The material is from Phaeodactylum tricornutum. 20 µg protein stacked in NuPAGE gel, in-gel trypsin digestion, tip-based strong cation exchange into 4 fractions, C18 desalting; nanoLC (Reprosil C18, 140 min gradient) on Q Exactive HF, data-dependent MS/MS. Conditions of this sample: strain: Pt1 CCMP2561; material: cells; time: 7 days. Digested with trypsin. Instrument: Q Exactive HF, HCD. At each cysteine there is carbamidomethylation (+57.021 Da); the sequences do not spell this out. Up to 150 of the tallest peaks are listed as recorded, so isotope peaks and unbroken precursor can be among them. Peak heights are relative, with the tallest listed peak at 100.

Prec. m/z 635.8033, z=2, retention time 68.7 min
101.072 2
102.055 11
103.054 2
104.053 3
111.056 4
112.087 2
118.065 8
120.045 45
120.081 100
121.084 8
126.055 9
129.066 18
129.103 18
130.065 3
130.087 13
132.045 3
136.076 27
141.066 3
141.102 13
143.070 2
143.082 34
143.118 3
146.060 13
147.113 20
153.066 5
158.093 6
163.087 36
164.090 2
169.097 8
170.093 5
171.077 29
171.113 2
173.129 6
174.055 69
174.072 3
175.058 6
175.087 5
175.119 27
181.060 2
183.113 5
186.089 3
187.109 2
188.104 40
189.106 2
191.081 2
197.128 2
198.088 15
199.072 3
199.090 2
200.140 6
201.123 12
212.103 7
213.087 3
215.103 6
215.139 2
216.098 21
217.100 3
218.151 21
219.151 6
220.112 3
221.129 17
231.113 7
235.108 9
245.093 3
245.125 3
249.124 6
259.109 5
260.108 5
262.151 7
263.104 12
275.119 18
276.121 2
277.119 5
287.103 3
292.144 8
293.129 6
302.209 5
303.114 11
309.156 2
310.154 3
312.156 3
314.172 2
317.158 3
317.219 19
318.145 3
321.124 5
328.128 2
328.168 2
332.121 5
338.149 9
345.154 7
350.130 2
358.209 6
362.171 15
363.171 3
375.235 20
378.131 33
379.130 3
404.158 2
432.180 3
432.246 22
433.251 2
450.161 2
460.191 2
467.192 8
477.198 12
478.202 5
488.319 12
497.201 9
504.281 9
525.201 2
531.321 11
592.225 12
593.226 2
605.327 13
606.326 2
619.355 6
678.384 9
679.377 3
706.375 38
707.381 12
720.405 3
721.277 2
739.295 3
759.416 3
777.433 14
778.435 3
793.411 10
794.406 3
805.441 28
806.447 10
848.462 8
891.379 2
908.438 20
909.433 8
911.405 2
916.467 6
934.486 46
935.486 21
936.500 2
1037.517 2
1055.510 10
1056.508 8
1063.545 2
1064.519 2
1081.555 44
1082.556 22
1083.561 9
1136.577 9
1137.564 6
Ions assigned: 147.113 = y1+ | 218.151 = y2+ | 317.219 = y3+ | 432.246 = y4+ | 678.384 = y6+ | 793.411 = y7+ | 908.438 = y8+ | 1055.510 = y9+ | 216.098 = b2+ | 129.103 = y1-H2O+ | 130.087 = y1-NH3+ | 200.140 = y2-H2O+ | 201.123 = y2-NH3+ | 198.088 = b2-H2O+ | 199.072 = b2-NH3+ | 345.154 = b3-H2O+ | 188.104 = a2+ | 314.172 = int VDV | 362.171 = int DFV | 378.131 = int FDD | 477.198 = int DDFV | 525.201 = int FDDF | 120.081 = imm. F | 121.084 = imm. F isotope | 189.106 = a2+ isotope | 199.090 = b2-H2O+ isotope | 217.100 = b2+ isotope | 363.171 = int DFV isotope | 433.251 = y4+ isotope | 478.202 = int DDFV isotope | 1056.508 = y9+ isotope
Best hit: NTFDDFVDVAK
Probability correct: 0.99
Mods: none
Theoretical neutral mass: 1269.5877 Da
Share of listed intensity explained: 30%
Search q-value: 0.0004
From protein: Prolyl endopeptidase (PHATRDRAFT_24161, B7GEE0)
Taxon: Phaeodactylum tricornutum
Measured neutral mass: 1269.592 Da
Order not shown by the fragments: N1-T2, F6-V7